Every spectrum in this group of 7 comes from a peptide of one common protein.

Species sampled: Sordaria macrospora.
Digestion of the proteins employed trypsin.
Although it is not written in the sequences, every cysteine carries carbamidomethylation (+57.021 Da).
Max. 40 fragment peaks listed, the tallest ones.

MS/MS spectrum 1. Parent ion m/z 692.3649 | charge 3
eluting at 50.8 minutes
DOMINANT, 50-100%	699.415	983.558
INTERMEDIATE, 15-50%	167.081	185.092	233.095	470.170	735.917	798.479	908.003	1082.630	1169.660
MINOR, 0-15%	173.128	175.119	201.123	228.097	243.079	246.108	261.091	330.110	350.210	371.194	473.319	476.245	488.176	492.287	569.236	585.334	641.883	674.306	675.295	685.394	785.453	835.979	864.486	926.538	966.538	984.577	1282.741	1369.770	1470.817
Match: EMSGTVTSLSVGQVPEGLKR, 99%
Annotated peaks: 699.415 y6; 983.558 y9; 1169.660 y11; 735.917 y14++; 233.095 a2; 798.479 y7; 1082.630 y10; 908.003 y18++; 926.538 y8; 785.453 y15++; 350.210 y6++; 685.394 y13++; 1369.770 y13; 488.176 b5-H2O; 473.319 y4; 228.097 int. SGT-H2O; 585.334 y11++; 1282.741 y12; 175.119 y1; 1470.817 y14; 201.123 int. TV; 261.091 b2; 330.110 b3-H2O; 246.108 int. SGT; 864.486 y17++; 492.287 y9++; 835.979 y16++; 243.079 b2-H2O; 173.128 int. TV-CO; 641.883 y12++; 966.538 y9-NH3

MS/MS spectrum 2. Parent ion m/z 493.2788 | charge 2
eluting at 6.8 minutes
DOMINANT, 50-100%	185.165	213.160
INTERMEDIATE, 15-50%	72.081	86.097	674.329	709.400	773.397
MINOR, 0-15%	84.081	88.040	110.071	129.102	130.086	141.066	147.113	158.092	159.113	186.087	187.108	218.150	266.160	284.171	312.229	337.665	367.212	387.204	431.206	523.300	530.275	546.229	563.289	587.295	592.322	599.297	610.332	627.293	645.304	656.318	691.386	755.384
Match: VIVSGVM[Oxidation]HK, 99%
Annotated peaks: 185.165 a2; 213.160 b2; 773.397 y7; 86.097 L/I immonium; 674.329 y6; 72.081 V immonium; 709.400 y7-CH4SO; 610.332 y6-CH4SO; 587.295 y5; 284.171 y2; 129.102 y1-H2O; 431.206 y3; 387.204 y7++; 84.081 K-NH3 immonium; 523.300 y5-CH4SO; 337.665 y6++; 367.212 y3-CH4SO; 266.160 y2-H2O; 755.384 y7-H2O; 147.113 y1; 187.108 int. VS; 110.071 H immonium; 312.229 b3; 656.318 y6-H2O; 159.113 int. VS-CO; 130.086 y1-NH3; 530.275 y4

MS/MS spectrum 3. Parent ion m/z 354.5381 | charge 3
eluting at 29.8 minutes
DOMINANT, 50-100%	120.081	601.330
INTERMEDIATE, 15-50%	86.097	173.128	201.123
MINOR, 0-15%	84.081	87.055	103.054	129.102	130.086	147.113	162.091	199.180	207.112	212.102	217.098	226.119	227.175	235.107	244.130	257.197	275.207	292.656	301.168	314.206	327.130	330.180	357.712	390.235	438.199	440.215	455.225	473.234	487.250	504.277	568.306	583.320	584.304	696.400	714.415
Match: FSLLPNDKK, 99%
Annotated peaks: 120.081 F immonium; 601.330 y5; 86.097 L/I immonium; 173.128 int. SL-CO; 201.123 int. SL; 207.112 a2; 199.180 int. LL-CO; 714.415 y6; 327.130 int. PND; 275.207 y2; 455.225 int. PNDK; 129.102 y1-H2O; 301.168 y5++; 84.081 K-NH3 immonium; 330.180 b3-H2O; 504.277 y4; 235.107 b2; 584.304 y5-NH3; 212.102 int. PN; 390.235 y3; 583.320 y5-H2O; 487.250 y4-NH3; 147.113 y1; 227.175 int. LL; 440.215 int. LPND; 244.130 y4-NH3++; 357.712 y6++; 257.197 y2-H2O; 314.206 int. SLL; 130.086 y1-NH3; 696.400 y6-H2O; 217.098 b2-H2O; 87.055 N immonium; 292.656 y5-NH3++

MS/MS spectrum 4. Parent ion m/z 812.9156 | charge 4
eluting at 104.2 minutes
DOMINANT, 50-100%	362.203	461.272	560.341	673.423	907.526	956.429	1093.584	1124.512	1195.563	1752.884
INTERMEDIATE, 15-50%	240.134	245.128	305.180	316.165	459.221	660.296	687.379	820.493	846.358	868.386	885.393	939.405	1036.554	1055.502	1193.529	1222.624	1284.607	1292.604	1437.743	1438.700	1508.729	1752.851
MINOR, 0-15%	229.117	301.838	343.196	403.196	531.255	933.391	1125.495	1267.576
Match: IDLDNNEAAVSAAIVPFASQEGESFLVVGTGK, 99%
Annotated peaks: 362.203 y4; 1752.884 y17; 1093.584 y11; 461.272 y5; 907.526 y9; 1124.512 b11-H2O; 956.429 b9; 560.341 y6; 1195.563 b12-H2O; 673.423 y7; 316.165 int. PFA; 939.405 b9-NH3; 1055.502 b10; 245.128 int. PF; 820.493 y8; 1508.729 y15; 1284.607 b13; 1222.624 y12; 885.393 b8; 660.296 int. PFASQE; 1437.743 y14; 1036.554 y10; 305.180 y3; 531.255 int. PFASQ; 403.196 int. PFAS; 1125.495 b11-NH3; 1267.576 b13-NH3; 229.117 b2; 343.196 int. SAAI

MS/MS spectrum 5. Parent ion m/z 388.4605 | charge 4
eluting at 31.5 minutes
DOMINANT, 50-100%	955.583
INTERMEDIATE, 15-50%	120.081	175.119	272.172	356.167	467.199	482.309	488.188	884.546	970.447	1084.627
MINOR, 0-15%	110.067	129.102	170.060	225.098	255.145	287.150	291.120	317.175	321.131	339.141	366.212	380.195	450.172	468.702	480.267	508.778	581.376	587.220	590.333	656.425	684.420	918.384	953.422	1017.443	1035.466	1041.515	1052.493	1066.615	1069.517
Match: HSNQEAFRVPIPR, 99%
Annotated peaks: 955.583 y8; 884.546 y7; 272.172 y2; 482.309 y4; 1084.627 y9; 467.199 b4; 120.081 F immonium; 175.119 y1; 970.447 b8; 255.145 y2-NH3; 225.098 b2; 1066.615 y9-H2O; 953.422 b8-NH3; 581.376 y5; 450.172 b4-NH3; 339.141 b3; 1069.517 b9; 1052.493 b9-NH3; 1041.515 a9; 321.131 b3-H2O

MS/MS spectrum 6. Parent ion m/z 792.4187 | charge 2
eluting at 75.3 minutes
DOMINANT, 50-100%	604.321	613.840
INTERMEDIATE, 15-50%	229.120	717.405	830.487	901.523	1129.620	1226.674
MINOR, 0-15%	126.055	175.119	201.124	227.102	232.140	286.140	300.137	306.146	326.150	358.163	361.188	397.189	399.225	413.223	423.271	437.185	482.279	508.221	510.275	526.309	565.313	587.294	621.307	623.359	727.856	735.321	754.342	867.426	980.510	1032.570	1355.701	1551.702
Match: VEEPPMALIPFQGR, 99%
Annotated peaks: 613.840 y11++; 604.321 y5; 1129.620 y10; 830.487 y7; 901.523 y8; 1226.674 y11; 717.405 y6; 229.120 b2; 1032.570 y9; 201.124 a2; 510.275 int. PPMAL; 623.359 int. PPMALI; 565.313 y10++; 397.189 int. PPMA; 300.137 int. PMA; 413.223 int. PMAL; 867.426 b8; 526.309 int. PMALI; 358.163 b3; 754.342 b7; 227.102 int. EP; 1355.701 y12; 587.294 y5-NH3; 175.119 y1; 232.140 y2; 980.510 b9

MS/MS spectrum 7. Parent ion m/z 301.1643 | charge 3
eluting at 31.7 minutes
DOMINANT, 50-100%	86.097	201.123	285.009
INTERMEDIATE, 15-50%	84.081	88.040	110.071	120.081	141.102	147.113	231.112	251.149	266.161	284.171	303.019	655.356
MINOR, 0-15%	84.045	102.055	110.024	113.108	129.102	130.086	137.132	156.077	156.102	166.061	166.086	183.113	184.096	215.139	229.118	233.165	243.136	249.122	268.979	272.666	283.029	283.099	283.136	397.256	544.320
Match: DLEFIHK, 99%
Annotated peaks: 86.097 L/I immonium; 201.123 a2; 110.071 H immonium; 284.171 y2; 655.356 y5-H2O; 266.161 y2-H2O; 88.040 a1; 120.081 F immonium; 84.081 K-NH3 immonium; 147.113 y1; 251.149 int. IH; 130.086 y1-NH3; 397.256 y3; 129.102 y1-H2O; 102.055 E immonium; 84.045 E-H2O immonium; 544.320 y4; 215.139 int. LE-CO; 229.118 b2; 272.666 y4++; 243.136 int. LE

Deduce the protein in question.
Pre-mRNA-splicing factor RSE1 (SMACR_08834, A0A8S8Z9V9).

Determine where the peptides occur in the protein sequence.
HSNQEAFRVPIPR (266-278), VIVSGVMHK (291-299), EMSGTVTSLSVGQVPEGLKR (600-619), IDLDNNEAAVSAAIVPFASQEGESFLVVGTGK (872-903), DLEFIHK (928-934), VEEPPMALIPFQGR (937-950), FSLLPNDKK (1174-1182).

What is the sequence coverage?
A total of 104 of 1209 residues (9%).